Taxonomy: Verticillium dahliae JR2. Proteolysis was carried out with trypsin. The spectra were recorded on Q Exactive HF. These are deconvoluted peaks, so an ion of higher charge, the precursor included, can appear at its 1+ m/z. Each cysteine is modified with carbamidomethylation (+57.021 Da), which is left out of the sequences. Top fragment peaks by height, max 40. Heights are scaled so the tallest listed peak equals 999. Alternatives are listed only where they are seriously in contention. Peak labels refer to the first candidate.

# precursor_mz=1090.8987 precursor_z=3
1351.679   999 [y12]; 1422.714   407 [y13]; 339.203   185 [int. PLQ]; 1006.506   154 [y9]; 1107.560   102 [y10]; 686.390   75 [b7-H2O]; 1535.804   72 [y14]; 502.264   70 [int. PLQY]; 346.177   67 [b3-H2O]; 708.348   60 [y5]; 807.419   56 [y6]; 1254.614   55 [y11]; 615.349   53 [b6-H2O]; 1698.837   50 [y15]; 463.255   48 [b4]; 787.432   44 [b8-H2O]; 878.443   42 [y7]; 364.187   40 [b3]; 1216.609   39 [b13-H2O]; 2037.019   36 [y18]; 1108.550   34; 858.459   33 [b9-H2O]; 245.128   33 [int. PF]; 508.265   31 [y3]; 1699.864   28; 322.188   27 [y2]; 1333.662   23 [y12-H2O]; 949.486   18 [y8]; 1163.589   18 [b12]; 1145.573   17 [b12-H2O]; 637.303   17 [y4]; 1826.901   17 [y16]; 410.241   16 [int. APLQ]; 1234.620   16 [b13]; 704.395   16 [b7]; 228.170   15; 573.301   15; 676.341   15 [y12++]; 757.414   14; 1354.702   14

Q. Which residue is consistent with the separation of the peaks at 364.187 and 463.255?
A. The gap comes to 99.068. The residue that fits is valine (V), residue mass 99.068.

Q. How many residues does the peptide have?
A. Length: 31 residues.

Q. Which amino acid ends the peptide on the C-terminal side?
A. R (arginine).

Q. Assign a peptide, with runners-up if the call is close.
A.
1. YSIVVAATASEAAPLQYIAPFTGAAVAEWFR (very high)

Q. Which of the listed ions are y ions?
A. y2, y3, y4, y5, y6, y7, y8, y9, y10, y11, y12, y13, y14, y15, y16 and y18.

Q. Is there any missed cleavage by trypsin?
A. No missed sites.

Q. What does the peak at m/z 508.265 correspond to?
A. Peak m/z 508.265 -> y3: the last 3 residues (WFR), charge 1+.

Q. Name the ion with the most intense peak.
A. The peak at m/z 1351.679 is y12: the last 12 residues (PFTGAAVAEWFR), charge 1+.